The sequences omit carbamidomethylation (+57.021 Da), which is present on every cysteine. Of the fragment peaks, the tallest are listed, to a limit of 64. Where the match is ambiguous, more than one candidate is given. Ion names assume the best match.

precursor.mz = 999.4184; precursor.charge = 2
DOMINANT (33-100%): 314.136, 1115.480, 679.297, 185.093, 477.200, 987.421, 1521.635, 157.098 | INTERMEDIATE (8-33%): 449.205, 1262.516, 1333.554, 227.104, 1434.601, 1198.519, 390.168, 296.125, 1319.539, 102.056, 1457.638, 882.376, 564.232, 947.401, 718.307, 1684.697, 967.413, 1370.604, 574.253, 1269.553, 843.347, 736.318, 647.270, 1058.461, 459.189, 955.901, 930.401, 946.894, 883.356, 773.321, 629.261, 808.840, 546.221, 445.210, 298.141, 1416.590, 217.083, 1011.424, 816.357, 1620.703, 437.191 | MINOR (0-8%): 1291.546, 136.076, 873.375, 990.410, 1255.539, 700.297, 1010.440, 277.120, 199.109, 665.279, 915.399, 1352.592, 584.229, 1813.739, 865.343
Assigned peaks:
102.056: imm. E
136.076: imm. Y
157.098: a2
185.093: b2
199.109: internal PE-28
217.083: y2-18
227.104: internal PE
277.120: internal FE
296.125: b3-18
298.141: internal PEA
314.136: b3
390.168: internal PEY
445.210: internal PEAF
449.205: a4
459.189: b4-18
477.200: b4
546.221: b5-18
564.232: b5
574.253: internal PEAFE
647.270: b6-18
665.279: b6
679.297: y6
718.307: b7-18
736.318: b7
773.321: b16(2+)
808.840: b17(2+)
816.357: y7
865.343: b8-18
873.375: y8
882.376: b18(2+)
883.356: b8
930.401: y9
946.894: b19(2+)
947.401: b19(2+) 13C
955.901: y19(2+)
967.413: precursor-64(2+)
987.421: y10
990.410: precursor-18(2+)
1058.461: y11
1115.480: y12
1198.519: y13-64
1255.539: b14-64
1262.516: y13
1269.553: y14-64
1291.546: a14
1319.539: b14
1333.554: y14
1352.592: b15-64
1370.604: y15-64
1416.590: b15
1434.601: y15
1457.638: y16-64
1521.635: y16
1620.703: y17-64
1684.697: y17
1813.739: y18
Top hit: SPEYSTAM(ox)GAGGGHPEAFES
Posterior probability: 0.99
PTMs: oxidation on M8
Error: +5.7 ppm
Bonds covered: 19 of 19
Organism: Homo sapiens

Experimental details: The sample derives from Homo sapiens. Experimental condition: material: saliva; clinical group: healthy; fraction: 8. Method used for fragmentation: HCD.